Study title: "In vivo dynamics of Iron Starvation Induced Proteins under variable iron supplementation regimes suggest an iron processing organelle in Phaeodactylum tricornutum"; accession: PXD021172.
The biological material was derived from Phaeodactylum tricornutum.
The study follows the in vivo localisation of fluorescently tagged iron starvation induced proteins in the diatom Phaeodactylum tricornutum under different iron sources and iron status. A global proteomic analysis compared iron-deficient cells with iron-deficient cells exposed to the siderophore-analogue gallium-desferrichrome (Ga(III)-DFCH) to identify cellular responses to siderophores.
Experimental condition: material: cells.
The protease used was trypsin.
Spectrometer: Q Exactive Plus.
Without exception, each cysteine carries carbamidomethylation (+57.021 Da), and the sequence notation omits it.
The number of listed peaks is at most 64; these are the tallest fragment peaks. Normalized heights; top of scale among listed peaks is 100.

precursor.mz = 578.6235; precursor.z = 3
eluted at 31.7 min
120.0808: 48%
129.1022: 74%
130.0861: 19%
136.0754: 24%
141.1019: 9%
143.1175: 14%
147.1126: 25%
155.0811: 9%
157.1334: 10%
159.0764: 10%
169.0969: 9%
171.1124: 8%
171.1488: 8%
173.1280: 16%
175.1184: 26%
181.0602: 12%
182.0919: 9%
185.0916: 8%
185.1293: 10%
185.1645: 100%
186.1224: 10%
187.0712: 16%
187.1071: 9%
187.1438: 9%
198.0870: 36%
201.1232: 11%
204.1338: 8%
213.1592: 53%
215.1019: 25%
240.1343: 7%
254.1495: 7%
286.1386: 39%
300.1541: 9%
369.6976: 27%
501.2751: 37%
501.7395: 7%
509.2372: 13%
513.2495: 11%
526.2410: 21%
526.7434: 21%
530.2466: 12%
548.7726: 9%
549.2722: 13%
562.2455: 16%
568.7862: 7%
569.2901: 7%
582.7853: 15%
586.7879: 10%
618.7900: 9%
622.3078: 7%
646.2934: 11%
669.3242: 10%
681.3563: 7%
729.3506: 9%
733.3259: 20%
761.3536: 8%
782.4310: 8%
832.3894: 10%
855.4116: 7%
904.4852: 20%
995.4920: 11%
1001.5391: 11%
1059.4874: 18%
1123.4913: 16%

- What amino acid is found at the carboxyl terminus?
  Lysine, K.

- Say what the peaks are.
  y1-H2O (129.1022); y1-NH3 (130.0861); y1 (147.1126); a2 (185.1645); y2-H2O (186.1224); y2-NH3 (187.1071); y2 (204.1338); b2 (213.1592); int. VDA (286.1386); int. DAL (300.1541); y5 (509.2372); y11-CH4SO++ (530.2466); y11++ (562.2455); y12-CH4SO++ (586.7879); y12++ (618.7900); y6 (646.2934); y15-CH4SO++ (729.3506); y7 (733.3259); y15++ (761.3536); y8 (832.3894); b10 (1001.5391); y11-CH4SO (1059.4874); y11 (1123.4913)

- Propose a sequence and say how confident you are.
  IVVDALGSM(ox)VSHGTM(ox)GK, 0.99

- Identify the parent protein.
  Agmatinase (PHATRDRAFT_40880, B7GCN5), residues 388 to 404.

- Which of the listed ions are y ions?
  y1, y2, y5, y6, y7, y8, y11, y12 and y15.

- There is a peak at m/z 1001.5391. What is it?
  At m/z 1001.5391 the ion is b10, which denotes the first 10 residues (IVVDALGSMV), charge 1+.